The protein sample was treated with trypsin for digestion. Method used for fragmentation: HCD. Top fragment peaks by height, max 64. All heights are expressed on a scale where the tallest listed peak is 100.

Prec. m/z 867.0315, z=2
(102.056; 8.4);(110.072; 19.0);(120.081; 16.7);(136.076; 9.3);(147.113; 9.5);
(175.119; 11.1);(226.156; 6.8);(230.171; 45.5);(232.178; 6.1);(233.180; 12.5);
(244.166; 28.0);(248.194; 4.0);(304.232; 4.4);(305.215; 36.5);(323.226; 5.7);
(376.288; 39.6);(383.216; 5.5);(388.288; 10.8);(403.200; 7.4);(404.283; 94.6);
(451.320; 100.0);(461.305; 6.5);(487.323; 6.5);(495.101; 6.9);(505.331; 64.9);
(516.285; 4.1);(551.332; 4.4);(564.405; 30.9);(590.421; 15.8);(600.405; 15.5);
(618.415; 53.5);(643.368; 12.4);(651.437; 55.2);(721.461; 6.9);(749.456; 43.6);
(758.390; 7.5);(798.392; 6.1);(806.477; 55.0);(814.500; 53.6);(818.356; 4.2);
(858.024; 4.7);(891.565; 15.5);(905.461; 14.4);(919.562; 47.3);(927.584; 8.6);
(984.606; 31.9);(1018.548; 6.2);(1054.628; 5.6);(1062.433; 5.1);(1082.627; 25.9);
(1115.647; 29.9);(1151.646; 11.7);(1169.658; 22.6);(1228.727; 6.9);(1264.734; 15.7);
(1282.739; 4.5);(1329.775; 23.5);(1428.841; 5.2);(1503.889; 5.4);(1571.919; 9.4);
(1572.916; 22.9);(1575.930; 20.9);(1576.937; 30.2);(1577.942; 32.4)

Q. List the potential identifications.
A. [TMTpro]-VTIMGIYSIK[TMTpro] 99%

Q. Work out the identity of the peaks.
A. 136.08 -> Imm-Y; 305.22 -> intact tag; 376.29 -> a1; 403.20 -> internal TIMG; 404.28 -> b1; 451.32 -> y1; 487.32 -> b2-18; 505.33 -> b2; 564.41 -> y2; 590.42 -> a3; 600.41 -> b3-18; 618.42 -> b3; 651.44 -> y3; 721.46 -> a4; 749.46 -> b4; 806.48 -> b5; 814.50 -> y4; 858.02 -> parent-18^2+; 891.57 -> a6; 919.56 -> b6; 927.58 -> y5; 984.61 -> y6; 1054.63 -> a7; 1082.63 -> b7; 1115.65 -> y7; 1151.65 -> b8-18; 1169.66 -> b8; 1228.73 -> y8; 1264.73 -> b9-18; 1282.74 -> b9; 1329.78 -> y9